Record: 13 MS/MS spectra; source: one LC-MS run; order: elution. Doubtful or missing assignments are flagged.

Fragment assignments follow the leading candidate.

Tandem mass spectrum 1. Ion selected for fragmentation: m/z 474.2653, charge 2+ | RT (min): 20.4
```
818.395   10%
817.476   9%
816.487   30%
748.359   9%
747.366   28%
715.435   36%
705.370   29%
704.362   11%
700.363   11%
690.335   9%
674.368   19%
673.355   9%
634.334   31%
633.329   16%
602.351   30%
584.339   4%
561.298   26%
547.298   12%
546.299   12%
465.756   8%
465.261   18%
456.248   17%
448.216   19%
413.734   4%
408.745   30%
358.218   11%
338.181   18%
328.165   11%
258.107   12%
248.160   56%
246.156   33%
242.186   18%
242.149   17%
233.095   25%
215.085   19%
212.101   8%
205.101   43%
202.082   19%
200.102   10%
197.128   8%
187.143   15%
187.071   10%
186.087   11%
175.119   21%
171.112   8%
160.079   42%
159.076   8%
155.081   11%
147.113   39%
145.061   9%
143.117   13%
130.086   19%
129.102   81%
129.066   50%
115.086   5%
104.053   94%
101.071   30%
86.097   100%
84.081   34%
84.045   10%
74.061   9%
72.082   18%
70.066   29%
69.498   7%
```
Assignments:
147.113 → y1 +K
248.160 → y2 +T
602.351 → y5 +KPE
715.435 → y6 +L
358.218 → y6(2+)
816.487 → y7 +T
408.745 → y7(2+)
233.095 → b2 +MT
700.363 → b6
129.102 → y1-H2O
130.086 → y1-NH3
456.248 → y4-H2O
584.339 → y5-H2O
215.085 → b2-H2O
328.165 → b3-H2O
205.101 → a2
465.261 → p-H2O(2+)
465.756 → p-NH3(2+)
242.186 → int LK
70.066 → imm(P)
74.061 → imm(T)
84.045 → imm(E-H2O)
84.081 → imm(K-NH3)
86.097 → imm(L/I)
104.053 → imm(M)
Top hit: MTLKPETK, moderate
Another precursor seems to contribute: GAAGELSDAR [z=2] - b2 129.066, y1 175.119, b3 200.102, y2 246.156, y4 448.216, y5 561.298, y7 747.366, y8 818.395

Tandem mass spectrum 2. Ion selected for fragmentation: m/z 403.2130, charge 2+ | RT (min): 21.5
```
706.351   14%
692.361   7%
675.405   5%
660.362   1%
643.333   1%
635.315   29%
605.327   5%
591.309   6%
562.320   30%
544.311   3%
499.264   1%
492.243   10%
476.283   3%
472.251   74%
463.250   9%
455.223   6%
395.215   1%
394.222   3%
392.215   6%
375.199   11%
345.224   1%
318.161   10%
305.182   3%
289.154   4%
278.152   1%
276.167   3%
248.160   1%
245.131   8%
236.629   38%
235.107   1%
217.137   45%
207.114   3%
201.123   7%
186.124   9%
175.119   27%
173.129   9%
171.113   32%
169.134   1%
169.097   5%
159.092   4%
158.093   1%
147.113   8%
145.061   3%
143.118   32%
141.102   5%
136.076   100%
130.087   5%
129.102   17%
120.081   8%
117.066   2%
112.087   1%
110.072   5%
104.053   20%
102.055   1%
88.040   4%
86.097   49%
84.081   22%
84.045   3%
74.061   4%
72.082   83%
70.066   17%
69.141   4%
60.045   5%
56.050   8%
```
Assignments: none
Top hit: unassigned

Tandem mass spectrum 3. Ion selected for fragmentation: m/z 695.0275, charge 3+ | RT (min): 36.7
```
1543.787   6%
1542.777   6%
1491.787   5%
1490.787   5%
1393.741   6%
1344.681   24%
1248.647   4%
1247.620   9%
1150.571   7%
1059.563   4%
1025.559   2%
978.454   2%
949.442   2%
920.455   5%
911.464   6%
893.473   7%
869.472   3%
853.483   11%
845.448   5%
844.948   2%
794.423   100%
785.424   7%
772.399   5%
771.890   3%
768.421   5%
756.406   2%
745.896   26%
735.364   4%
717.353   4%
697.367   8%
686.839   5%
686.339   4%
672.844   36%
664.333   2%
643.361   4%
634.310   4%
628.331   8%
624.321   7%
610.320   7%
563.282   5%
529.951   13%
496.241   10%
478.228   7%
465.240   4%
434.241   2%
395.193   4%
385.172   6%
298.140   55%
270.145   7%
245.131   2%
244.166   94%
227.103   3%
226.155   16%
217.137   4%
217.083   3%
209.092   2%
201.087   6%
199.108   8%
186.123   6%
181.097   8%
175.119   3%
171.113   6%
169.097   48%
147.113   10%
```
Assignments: none
Top hit: no reliable match

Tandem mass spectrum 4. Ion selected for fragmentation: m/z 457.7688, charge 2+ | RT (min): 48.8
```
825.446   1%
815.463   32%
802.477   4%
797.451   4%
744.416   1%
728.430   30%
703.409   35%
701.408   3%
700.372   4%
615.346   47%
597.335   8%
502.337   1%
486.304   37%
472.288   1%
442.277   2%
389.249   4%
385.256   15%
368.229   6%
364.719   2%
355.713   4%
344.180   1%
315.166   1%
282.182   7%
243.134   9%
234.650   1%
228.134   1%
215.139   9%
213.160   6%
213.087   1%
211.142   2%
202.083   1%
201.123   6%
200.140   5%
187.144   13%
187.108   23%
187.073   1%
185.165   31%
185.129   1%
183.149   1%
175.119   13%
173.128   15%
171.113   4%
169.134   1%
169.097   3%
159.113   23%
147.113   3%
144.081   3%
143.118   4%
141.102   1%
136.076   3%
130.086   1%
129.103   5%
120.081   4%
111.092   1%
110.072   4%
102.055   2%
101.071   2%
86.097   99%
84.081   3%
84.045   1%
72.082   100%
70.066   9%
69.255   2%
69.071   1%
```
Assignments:
175.119 → y1 +R
385.256 → y3 +PI
486.304 → y4 +T
615.346 → y5 +E
728.430 → y6 +I
364.719 → y6(2+)
815.463 → y7 +S
187.108 → b2 +VS
368.229 → y3-NH3
234.650 → y4-H2O(2+)
597.335 → y5-H2O
355.713 → y6-H2O(2+)
797.451 → y7-H2O
169.097 → b2-H2O
282.182 → b3-H2O
159.113 → a2
173.128 → int SI-CO
183.149 → int PI-CO
201.123 → int SI
211.142 → int PI
215.139 → int IE-CO
243.134 → int IE
344.180 → int IET
70.066 → imm(P)
72.082 → imm(V)
84.045 → imm(E-H2O)
86.097 → imm(L/I)
102.055 → imm(E)
Top hit: VSIETPIR, very high
Elemental formula: C40H71N11O13
Mass error: -0.3 ppm
Intensity explained: 76%
Another precursor seems to contribute: LVSNLITR [z=2] - b2 213.160, y3 389.249, y4 502.337, y6 703.409, y7 802.477

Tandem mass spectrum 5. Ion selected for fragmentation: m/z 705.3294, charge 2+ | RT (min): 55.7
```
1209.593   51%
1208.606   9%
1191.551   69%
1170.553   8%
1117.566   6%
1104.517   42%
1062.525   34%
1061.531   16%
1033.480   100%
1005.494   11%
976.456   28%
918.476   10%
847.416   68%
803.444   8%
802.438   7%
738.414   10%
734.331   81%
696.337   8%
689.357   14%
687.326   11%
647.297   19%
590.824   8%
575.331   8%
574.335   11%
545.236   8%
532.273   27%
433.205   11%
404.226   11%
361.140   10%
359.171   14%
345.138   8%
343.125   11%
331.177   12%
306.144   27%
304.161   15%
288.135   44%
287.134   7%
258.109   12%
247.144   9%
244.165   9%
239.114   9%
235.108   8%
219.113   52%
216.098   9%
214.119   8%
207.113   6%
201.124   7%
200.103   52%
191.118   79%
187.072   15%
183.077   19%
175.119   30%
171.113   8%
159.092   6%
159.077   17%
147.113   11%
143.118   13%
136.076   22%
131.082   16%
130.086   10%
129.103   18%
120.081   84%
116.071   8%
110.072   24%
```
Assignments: none
Top hit: no peptide assigned

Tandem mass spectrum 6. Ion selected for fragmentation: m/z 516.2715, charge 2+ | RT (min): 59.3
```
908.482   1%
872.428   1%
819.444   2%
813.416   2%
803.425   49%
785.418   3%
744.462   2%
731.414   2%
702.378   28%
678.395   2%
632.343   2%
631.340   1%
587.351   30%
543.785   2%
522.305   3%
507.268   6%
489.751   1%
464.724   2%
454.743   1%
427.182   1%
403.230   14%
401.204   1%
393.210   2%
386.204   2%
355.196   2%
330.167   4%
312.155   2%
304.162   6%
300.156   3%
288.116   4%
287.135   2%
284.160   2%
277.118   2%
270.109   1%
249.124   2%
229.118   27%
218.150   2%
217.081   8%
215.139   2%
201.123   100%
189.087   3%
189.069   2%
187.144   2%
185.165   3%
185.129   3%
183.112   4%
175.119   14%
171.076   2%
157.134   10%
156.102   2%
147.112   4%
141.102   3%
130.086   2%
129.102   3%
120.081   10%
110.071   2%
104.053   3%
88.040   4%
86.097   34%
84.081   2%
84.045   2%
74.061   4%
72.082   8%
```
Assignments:
175.119 → y1 +R
304.162 → y2 +E
403.230 → y3 +V
587.351 → y5 +AL
702.378 → y6 +D
803.425 → y7 +T
229.118 → b2 +DL
330.167 → b3 +T
287.135 → y2-NH3
386.204 → y3-NH3
785.418 → y7-H2O
393.210 → y7-H2O(2+)
312.155 → b3-H2O
427.182 → b4-H2O
88.040 → a1
201.123 → a2
507.268 → p-H2O(2+)
157.134 → int AL-CO
185.129 → int AL
187.144 → int LT-CO
189.087 → int TD-CO
215.139 → int LT
217.081 → int TD
300.156 → int DAL
401.204 → int LTDA
72.082 → imm(V)
74.061 → imm(T)
84.045 → imm(E-H2O)
86.097 → imm(L/I)
Top hit: DLTDALVER, high
Elemental formula: C43H74N12O17
Mass error: -1.0 ppm
Intensity explained: 82%

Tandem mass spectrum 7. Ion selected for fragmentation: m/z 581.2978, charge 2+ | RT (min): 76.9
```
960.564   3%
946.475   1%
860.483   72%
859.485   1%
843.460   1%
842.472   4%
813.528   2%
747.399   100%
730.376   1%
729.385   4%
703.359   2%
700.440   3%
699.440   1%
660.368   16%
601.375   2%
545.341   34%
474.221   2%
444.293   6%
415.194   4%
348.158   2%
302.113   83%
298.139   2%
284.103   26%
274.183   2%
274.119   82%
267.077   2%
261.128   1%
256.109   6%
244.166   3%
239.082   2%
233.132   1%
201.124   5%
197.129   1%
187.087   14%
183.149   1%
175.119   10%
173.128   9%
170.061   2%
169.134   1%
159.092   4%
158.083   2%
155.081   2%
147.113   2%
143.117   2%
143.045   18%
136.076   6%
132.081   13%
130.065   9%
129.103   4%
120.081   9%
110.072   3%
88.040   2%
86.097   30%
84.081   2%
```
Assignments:
175.119 → y1 +R
747.399 → y7
860.483 → y8 +I
302.113 → b2 +DW
415.194 → b3 +I
729.385 → y7-H2O
730.376 → y7-NH3
842.472 → y8-H2O
843.460 → y8-NH3
284.103 → b2-H2O
88.040 → a1
274.119 → a2
173.128 → int VT-CO
201.124 → int VT
86.097 → imm(L/I)
159.092 → imm(W)
Top hit: DWIVTEGVSR, very low

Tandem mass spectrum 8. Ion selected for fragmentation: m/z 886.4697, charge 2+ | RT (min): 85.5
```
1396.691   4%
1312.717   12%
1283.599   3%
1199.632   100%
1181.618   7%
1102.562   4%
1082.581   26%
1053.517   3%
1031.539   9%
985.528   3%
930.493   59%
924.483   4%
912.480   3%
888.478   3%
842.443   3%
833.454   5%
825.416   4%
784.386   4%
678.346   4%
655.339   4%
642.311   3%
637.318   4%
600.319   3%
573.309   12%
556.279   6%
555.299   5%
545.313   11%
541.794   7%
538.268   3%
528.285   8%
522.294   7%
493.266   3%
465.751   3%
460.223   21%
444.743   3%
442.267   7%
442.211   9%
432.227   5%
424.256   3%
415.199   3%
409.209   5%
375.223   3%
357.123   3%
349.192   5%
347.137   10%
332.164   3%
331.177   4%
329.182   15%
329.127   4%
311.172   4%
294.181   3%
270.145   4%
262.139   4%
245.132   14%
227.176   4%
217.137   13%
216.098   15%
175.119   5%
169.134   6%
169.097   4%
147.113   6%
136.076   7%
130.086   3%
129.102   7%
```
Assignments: none
Top hit: no peptide assigned

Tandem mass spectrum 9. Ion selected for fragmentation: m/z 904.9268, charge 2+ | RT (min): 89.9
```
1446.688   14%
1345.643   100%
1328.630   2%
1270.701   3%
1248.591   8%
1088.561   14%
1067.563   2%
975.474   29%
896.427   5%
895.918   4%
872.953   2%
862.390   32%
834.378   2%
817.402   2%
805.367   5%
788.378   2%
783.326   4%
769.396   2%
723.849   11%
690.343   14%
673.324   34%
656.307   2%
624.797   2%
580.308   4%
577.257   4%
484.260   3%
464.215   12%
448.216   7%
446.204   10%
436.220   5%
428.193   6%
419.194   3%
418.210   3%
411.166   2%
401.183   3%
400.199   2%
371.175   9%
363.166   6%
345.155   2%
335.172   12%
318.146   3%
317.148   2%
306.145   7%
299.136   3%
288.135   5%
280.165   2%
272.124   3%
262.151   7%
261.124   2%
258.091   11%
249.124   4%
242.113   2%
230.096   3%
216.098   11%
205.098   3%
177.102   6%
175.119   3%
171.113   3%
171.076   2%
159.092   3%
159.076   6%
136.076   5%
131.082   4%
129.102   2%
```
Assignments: none
Top hit: no confident match

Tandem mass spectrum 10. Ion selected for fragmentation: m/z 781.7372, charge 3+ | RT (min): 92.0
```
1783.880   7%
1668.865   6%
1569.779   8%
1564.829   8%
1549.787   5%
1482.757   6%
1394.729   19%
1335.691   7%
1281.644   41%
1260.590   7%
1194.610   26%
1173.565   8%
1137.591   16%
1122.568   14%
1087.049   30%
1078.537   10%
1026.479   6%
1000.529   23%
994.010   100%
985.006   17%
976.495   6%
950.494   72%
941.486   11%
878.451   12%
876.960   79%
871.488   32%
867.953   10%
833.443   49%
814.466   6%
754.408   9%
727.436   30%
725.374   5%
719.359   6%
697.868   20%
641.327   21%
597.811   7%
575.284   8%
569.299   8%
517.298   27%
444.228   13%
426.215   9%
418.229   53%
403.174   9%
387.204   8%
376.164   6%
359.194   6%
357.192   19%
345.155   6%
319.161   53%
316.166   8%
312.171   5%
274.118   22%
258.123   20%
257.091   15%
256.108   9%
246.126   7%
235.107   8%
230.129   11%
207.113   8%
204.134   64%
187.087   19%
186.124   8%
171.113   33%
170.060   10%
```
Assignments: none
Top hit: unknown

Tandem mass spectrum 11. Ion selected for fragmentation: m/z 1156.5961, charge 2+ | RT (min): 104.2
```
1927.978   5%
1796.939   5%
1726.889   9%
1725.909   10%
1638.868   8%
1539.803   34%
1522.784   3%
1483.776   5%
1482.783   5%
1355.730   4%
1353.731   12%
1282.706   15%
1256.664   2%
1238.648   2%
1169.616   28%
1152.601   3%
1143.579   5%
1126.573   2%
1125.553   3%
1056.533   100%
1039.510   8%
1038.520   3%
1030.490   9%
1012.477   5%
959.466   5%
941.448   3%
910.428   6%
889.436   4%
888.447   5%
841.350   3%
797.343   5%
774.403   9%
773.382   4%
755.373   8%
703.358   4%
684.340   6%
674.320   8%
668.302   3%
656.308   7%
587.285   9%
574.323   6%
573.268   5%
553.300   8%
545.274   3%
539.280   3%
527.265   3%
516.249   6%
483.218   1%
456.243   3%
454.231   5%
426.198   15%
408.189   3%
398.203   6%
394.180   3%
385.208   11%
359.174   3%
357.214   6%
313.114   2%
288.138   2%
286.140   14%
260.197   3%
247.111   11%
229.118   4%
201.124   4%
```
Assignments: none
Top hit: no confident match

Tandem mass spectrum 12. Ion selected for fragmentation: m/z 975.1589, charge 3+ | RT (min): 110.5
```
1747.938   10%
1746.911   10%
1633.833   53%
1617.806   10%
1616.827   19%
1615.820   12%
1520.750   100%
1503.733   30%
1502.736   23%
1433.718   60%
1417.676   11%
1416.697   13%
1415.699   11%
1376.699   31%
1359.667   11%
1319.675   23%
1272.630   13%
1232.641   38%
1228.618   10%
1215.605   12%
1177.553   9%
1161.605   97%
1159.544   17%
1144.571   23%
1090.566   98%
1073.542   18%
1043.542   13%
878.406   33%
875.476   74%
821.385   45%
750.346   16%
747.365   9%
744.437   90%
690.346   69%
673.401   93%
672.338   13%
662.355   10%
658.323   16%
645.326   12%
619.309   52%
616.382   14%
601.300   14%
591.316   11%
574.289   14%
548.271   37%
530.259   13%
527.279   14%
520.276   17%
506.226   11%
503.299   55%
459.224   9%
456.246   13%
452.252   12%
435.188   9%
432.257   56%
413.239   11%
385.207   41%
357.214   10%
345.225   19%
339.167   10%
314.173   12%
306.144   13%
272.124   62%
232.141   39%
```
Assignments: none
Top hit: none found

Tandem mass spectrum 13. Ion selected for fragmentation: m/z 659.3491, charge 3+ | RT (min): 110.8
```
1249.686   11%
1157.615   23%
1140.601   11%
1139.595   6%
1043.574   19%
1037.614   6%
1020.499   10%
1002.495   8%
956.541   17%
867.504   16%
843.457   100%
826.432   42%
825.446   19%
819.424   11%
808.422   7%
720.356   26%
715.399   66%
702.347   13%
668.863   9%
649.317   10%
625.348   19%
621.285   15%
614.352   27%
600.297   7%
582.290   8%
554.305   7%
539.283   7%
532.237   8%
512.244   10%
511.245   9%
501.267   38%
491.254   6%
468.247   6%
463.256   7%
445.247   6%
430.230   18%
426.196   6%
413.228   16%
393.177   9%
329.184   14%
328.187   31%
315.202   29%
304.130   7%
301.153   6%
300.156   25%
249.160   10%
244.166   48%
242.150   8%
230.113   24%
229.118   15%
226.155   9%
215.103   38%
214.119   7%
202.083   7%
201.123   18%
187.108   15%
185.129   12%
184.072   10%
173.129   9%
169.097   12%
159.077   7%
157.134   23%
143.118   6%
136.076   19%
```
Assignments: none
Top hit: unknown

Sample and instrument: Species sampled: Methylocystis hydrogenophila. Conditions of this sample: strain: SC2; material: cells. The sample was digested using trypsin. Data acquired on Q Exactive.